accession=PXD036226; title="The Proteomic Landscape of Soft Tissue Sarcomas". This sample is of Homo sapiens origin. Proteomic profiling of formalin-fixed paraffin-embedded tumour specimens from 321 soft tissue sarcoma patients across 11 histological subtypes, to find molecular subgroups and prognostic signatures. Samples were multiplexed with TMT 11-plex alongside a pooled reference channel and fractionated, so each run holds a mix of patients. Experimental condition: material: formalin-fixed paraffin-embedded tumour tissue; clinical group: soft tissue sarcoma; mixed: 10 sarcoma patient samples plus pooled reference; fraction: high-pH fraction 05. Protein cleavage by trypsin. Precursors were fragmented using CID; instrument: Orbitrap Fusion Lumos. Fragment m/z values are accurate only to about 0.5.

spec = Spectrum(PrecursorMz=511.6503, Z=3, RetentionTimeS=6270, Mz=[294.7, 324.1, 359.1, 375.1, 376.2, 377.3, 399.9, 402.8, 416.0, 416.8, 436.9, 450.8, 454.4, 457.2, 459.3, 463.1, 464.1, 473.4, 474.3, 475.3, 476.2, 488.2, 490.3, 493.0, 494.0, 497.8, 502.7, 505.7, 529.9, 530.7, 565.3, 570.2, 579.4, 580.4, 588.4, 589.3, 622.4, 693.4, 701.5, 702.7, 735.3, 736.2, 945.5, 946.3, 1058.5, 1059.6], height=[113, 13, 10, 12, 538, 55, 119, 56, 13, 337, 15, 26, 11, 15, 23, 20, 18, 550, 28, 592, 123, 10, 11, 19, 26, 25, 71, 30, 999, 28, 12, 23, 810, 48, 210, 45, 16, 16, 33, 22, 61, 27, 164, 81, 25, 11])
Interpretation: [+229.1629]-ASSLEDLVLK[+229.1629] (low, 45%) or another sequence or form (low, 55%)
Ions assigned:
* 294.7 = y3^2 or b4^2
* 376.2 = y1
* 377.3 = y1 M+1
* 399.9 = y5-H2O^2
* 416.8 = b6^2
* 473.4 = y6^2 or b7^2
* 475.3 = b3
* 476.2 = b3 M+1
* 505.7 = precursor-H2O^3
* 529.9 = y7^2
* 579.4 = b9^2
* 588.4 = y3
* 589.3 = y3 M+1
* 701.5 = y4
* 945.5 = b7 or y6
* 1058.5 = y7
* 1059.6 = y7 M+1